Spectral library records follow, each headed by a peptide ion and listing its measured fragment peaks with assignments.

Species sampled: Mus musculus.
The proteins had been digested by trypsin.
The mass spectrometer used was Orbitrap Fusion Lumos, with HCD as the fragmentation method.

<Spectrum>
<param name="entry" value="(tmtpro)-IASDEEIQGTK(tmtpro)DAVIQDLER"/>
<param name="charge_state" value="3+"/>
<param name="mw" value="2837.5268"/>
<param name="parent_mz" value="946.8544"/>
<x>101.071 102.055 110.071 120.081 136.076 158.092 173.150 175.111 175.119 175.156 178.254 178.263 226.118 227.103 230.170 232.177 242.150 243.134 245.077 248.193 269.125 287.136 304.162 304.212 305.214 310.139 323.225 326.216 339.205 340.150 348.257 357.177 388.182 388.288 390.304 400.220 417.246 417.295 418.298 451.320 452.281 489.336 515.245 532.273 548.375 576.367 582.361 643.305 660.333 677.405 691.395 706.406 773.416 777.443 806.480 820.438 824.965 834.465 872.484 880.476 888.992 891.003 921.495 940.848 943.522 948.514 949.480 984.032 986.568 1019.567 1033.575 1040.540 1041.521 1058.548 1062.564 1065.572 1074.578 1079.591 1117.648 1175.616 1190.629 1202.622 1211.125 1211.654 1247.635 1267.668 1304.188 1305.186 1332.203 1335.739 1339.699 1341.211 1478.736 1490.843 1491.795 1648.918 1733.918 1738.874 1759.955 1776.967</x>
<i>31 54 44 66 37 37 41 29 526 34 60 302 34 33 481 104 44 36 44 40 50 45 56 41 321 29 168 81 29 33 42 72 111 99 293 55 767 31 570 128 29 193 51 112 34 87 35 33 184 50 426 56 255 29 48 212 178 36 144 34 107 32 88 62 999 223 560 111 50 39 90 36 29 220 185 63 166 38 44 54 126 38 183 82 34 62 31 62 101 29 127 406 36 61 42 198 34 31 67 61</i>
<ion>"Imm-Q" "Imm-E" "" "" "" "y1-NH3" "" "" "y1" "" "" "" "" "" "" "" "int(IQ)" "int(EI)" "int(DE)" "" "" "y2-NH3" "y2" "" "intact tag" "" "" "" "" "" "" "int(IQD)" "" "" "a1" "y3-NH3" "y3" "" "b1" "" "" "b2" "y4-NH3" "y4" "a3" "b3" "" "y5-NH3" "y5" "" "b4" "int(GTK(tmtpro)D)" "y6" "" "" "b5" "y12++" "" "y7" "y13-NH3++" "y13++" "b11++" "" "precursor-H2O+++" "y8" "b12++" "b6" "b13++" "" "" "b14++" "y9-H2O" "y9-NH3" "y9" "b7" "y16-H2O++" "y16++" "" "" "y18++" "b8" "" "y19++" "b17++" "b9" "" "" "" "" "" "" "" "" "y10" "" "y12" "" "" "y13-NH3" "y13"</ion>
</Spectrum>
Confidence in the match: 99%

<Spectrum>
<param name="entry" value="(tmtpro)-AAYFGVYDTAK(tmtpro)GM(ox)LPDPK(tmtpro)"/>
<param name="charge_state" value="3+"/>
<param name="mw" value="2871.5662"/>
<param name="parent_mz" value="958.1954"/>
<x>102.904 103.386 103.565 104.107 108.668 110.071 113.696 115.504 119.079 119.751 120.560 123.658 124.071 136.075 136.130 136.563 149.186 160.406 171.424 173.150 175.119 178.053 178.258 178.268 197.051 210.450 215.338 222.156 230.170 232.177 235.159 248.194 252.265 291.770 305.214 323.225 346.177 348.256 376.252 388.288 392.249 393.257 394.254 403.200 447.291 450.238 451.321 493.269 547.371 548.373 582.358 610.350 731.365 757.421 759.358 760.451 780.482 814.440 822.351 828.739 840.360 858.422 898.510 913.509 927.512 937.198 968.531 969.037 1013.594 1025.063 1076.568 1116.032 1131.115 1192.600 1222.267 1326.718 1359.739 1533.491 1596.497 1742.281</x>
<i>16 16 16 17 13 23 17 16 16 15 14 17 15 52 18 22 18 21 23 26 37 26 407 101 23 23 22 22 207 36 24 26 26 27 169 46 26 92 183 94 29 38 55 26 144 25 162 26 32 999 57 132 27 82 30 200 33 108 33 28 27 135 41 96 63 107 30 46 40 43 39 29 63 56 34 34 47 31 31 29</i>
<ion>"" "" "" "" "" "" "" "" "" "" "" "" "" "Imm-Y" "" "" "" "" "" "" "" "" "" "" "" "" "" "" "" "" "" "" "" "" "intact tag" "" "" "a1" "b1" "" "" "" "" "" "b2" "" "y1" "" "" "y2" "a3" "b3" "" "b4" "" "y4" "" "b5" "" "" "" "" "" "b6" "" "" "" "" "y7-CH4SO" "" "b7" "" "" "" "" "" "" "" "" ""</ion>
</Spectrum>
Confidence in the match: 99%

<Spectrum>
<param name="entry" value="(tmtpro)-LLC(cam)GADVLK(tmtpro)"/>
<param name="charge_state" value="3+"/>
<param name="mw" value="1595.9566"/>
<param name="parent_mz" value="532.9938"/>
<x>101.071 103.832 103.836 110.071 120.081 169.097 172.108 178.262 183.112 183.149 185.165 187.071 187.108 215.102 218.059 221.084 225.043 229.155 230.171 232.177 239.095 240.136 244.093 266.195 274.122 274.708 282.706 289.097 299.063 300.706 302.886 305.215 314.673 320.897 324.228 328.714 329.217 343.161 346.211 348.212 348.258 362.210 371.214 374.722 376.252 388.288 390.304 404.124 404.283 410.240 414.883 417.296 418.299 419.231 420.242 428.237 428.738 434.259 438.859 448.290 450.319 451.283 451.320 461.306 470.781 485.279 491.314 494.285 503.389 505.329 515.227 517.209 530.381 531.383 542.292 542.792 548.408 563.402 564.405 574.390 600.405 604.361 657.427 663.420 663.474 683.355 690.409 691.414 696.391 741.426 747.440 748.436 778.500 791.477 819.472 906.556 933.495 934.500 1005.573 1033.572</x>
<i>21 19 17 27 30 12 12 216 26 30 32 17 106 24 33 28 31 20 97 20 45 15 130 34 16 26 35 44 18 223 15 106 13 46 13 16 297 12 50 37 15 28 21 70 18 48 57 155 14 36 29 20 496 48 283 44 46 46 15 13 37 20 999 23 14 16 16 19 29 71 43 25 27 499 42 68 12 41 955 13 27 21 13 26 84 13 21 256 13 14 15 282 88 27 108 17 43 891 22 59</i>
<ion>"" "" "" "" "" "" "" "" "" "" "" "int(AD)" "int(DV-CO)" "int(DV)" "int(C(cam)G)" "" "" "" "" "" "" "" "int(GAD)" "" "int(LC(cam))" "" "y2++" "int(C(cam)GA)" "" "" "" "intact tag" "" "" "" "" "" "int(GADV)" "" "" "" "" "" "" "" "" "a1" "int(C(cam)GAD)" "" "" "" "" "b1" "" "" "" "" "" "" "" "" "" "y1" "" "" "" "" "" "a2" "" "" "" "" "b2" "" "" "" "" "y2" "" "" "" "" "a3" "y3" "" "" "b3" "" "" "" "b4" "y4" "a5" "b5" "y6" "" "b6" "a7" "b7"</ion>
</Spectrum>
Confidence in the match: 99%

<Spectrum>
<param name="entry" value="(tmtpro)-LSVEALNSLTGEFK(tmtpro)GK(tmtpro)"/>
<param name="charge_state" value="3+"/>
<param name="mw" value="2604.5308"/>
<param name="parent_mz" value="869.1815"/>
<x>101.071 110.071 120.081 136.076 159.092 173.150 175.119 176.160 178.166 178.262 184.073 187.107 210.026 228.135 230.170 232.177 248.194 305.215 316.150 323.225 348.258 367.225 387.187 388.288 390.304 399.151 402.743 418.299 440.282 451.320 459.285 468.278 470.826 487.321 505.331 508.342 544.362 550.818 559.822 566.349 576.406 586.390 604.399 615.348 637.392 680.827 687.915 705.445 732.440 733.442 744.459 766.445 776.486 782.520 787.975 803.479 804.395 804.479 844.996 863.181 867.490 889.569 917.563 927.574 929.588 931.592 932.598 937.054 940.641 1001.577 1014.552 1031.604 1049.604 1087.112 1087.712 1094.632 1100.632 1113.640 1115.651 1118.644 1188.684 1213.705 1214.693 1216.699 1218.707 1219.710 1223.206 1224.211 1231.727 1273.779 1329.785 1332.783 1374.824 1389.782 1487.901 1518.830 1574.941 1665.910 1688.980 1717.987</x>
<i>48 104 180 128 62 86 73 76 55 338 69 51 58 60 807 199 91 775 74 329 50 151 66 318 301 56 180 836 131 440 61 184 48 94 485 666 182 102 125 52 144 100 415 170 195 64 195 115 98 987 63 48 79 57 78 103 57 999 138 125 66 76 484 59 113 48 70 102 201 78 50 252 94 57 224 119 110 59 151 273 82 79 158 222 53 92 374 643 60 311 61 76 249 51 93 94 93 51 87 50</i>
<ion>"" "" "Imm-F" "" "" "" "" "" "" "" "" "int(SV)" "" "int(LN)" "" "" "" "intact tag" "int(SVE)" "" "" "" "int(SVEA)" "" "a1" "" "" "b1" "" "y1" "" "" "y3++" "b2-H2O" "b2" "y2" "y4++" "" "" "" "a3" "b3-H2O" "b3" "" "y6++" "" "y7++" "a4" "" "b4" "y8++" "int(GEFK(tmtpro))" "a5" "" "y9++" "" "" "b5" "y10++" "precursor-H2O+++" "" "a6" "b6" "" "" "" "" "y12++" "y3" "y13++" "" "b7" "b14++" "" "y4" "y15++" "b8-H2O" "" "" "b8" "" "b9-H2O" "b9-NH3" "" "" "" "" "" "b9" "y6" "" "b10" "y7" "b11" "y8" "b12" "y9" "b13" "y10" ""</ion>
</Spectrum>
Confidence in the match: 99%

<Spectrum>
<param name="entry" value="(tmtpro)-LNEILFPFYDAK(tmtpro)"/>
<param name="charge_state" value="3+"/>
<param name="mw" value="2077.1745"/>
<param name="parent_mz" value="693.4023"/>
<x>102.055 104.107 110.071 120.081 136.076 155.082 173.150 175.119 178.262 183.150 184.073 210.026 211.144 217.134 230.170 232.177 245.129 271.166 274.691 279.098 283.144 305.214 322.682 323.225 331.195 364.734 376.252 384.250 387.739 388.288 390.303 392.197 408.192 418.299 426.167 444.280 450.318 451.320 451.357 452.285 465.757 501.275 508.344 509.302 519.345 521.353 522.357 522.786 523.220 531.291 532.340 546.357 548.375 562.352 564.403 565.364 567.311 580.338 590.347 596.322 604.825 619.372 632.430 633.388 634.857 636.383 637.385 647.371 657.410 660.383 661.385 661.450 675.420 676.393 704.368 746.475 752.429 757.437 761.486 773.467 774.469 774.552 799.443 800.448 815.403 842.567 858.444 859.554 870.518 880.485 886.553 887.553 947.516 961.591 1001.537 1006.622 1026.562 1034.622 1044.571 1711.455</x>
<i>34 35 95 593 131 24 20 30 391 21 49 23 20 496 242 43 306 41 21 37 69 191 30 199 76 24 23 23 70 101 32 33 27 182 38 36 22 589 20 28 24 27 23 22 34 32 508 94 126 46 96 25 75 23 25 31 32 26 23 32 23 25 60 118 28 20 418 20 69 53 999 21 123 33 34 149 24 21 49 61 989 31 25 466 27 44 24 49 29 21 27 897 152 39 33 80 31 314 305 23</i>
<ion>"Imm-E" "" "" "Imm-F" "Imm-Y" "" "" "" "" "" "" "" "" "int(FP-CO)" "" "" "int(FP)" "" "" "int(YD)" "" "intact tag" "" "" "" "" "" "" "" "" "a1" "int(FPF)" "int(PFY)" "b1" "int(FYD)" "" "" "y1" "" "" "" "" "" "" "" "" "y2" "y6++" "int(PFYD)" "" "b2" "" "" "" "" "" "" "" "" "y7++" "" "y3-H2O" "" "a3" "" "" "y3" "" "" "" "b3" "" "" "" "" "a4" "" "b4-NH3" "" "" "b4" "" "" "y4" "" "" "" "a5" "b5-NH3" "" "" "b5" "y5" "" "" "a6" "y6-H2O" "b6" "y6" ""</ion>
</Spectrum>
Confidence in the match: 99%